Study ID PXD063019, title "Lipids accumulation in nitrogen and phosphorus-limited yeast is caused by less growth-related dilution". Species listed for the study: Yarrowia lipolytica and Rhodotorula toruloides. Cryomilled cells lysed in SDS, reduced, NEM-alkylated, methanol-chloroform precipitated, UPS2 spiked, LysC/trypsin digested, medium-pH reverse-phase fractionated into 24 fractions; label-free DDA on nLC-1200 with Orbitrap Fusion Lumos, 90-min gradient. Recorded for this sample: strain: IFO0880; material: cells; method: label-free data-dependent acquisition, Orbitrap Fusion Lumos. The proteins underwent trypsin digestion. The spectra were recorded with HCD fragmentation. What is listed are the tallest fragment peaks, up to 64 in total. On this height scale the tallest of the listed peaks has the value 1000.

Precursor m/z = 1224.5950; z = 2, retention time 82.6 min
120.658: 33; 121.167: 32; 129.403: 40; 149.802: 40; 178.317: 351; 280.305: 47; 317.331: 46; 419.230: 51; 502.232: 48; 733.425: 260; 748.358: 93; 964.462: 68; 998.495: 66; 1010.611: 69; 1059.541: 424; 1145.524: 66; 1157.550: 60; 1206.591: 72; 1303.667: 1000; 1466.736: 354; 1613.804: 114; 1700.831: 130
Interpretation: FVATGSNASFYPFPNDPLYAAAK - high
Chemical formula: C116H162N26O33 | Monoisotopic mass: 2447.1798 Da | Mass error: -1.8 ppm | Bonds covered: 7 of 22 | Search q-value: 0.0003 | Residues whose order the peaks leave open: F1-T4, G5-A8, P12-F13, P14-D16, P17-K23
Assignments:
- 419.230: b(4)
- 733.425: y(7)
- 748.358: b(8)
- 964.462: b(10)-18
- 1059.541: y(10)
- 1145.524: b(11)
- 1303.667: y(12)
- 1466.736: y(13)
- 1613.804: y(14)
- 1700.831: y(15)